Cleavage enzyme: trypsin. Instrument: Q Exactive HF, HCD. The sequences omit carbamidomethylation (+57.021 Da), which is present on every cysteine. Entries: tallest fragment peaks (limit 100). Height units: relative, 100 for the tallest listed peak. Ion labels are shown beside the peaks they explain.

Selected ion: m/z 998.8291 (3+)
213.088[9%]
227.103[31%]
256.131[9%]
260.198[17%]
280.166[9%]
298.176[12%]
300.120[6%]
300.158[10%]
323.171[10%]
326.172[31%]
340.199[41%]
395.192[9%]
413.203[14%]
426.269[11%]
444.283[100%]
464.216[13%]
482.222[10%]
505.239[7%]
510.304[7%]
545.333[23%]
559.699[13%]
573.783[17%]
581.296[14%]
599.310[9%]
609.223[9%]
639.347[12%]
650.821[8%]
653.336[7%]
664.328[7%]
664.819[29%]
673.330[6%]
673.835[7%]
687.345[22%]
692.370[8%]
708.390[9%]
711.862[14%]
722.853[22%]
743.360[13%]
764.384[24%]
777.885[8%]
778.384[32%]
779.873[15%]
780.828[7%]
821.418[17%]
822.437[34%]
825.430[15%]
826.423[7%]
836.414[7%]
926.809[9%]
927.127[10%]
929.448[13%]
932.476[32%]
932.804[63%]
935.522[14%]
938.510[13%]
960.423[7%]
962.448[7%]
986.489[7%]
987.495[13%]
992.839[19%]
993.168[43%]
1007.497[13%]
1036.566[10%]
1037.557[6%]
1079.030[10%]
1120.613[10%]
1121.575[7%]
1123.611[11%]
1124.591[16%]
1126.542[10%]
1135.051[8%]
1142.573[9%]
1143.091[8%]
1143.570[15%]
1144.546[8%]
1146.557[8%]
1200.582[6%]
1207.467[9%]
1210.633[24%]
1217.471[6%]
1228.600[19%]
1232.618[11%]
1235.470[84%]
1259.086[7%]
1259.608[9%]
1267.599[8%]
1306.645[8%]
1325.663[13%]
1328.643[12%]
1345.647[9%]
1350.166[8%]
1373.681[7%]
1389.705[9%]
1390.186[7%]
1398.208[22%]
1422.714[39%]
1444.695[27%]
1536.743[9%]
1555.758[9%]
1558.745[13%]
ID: none found
Observed mass: 2993.465 Da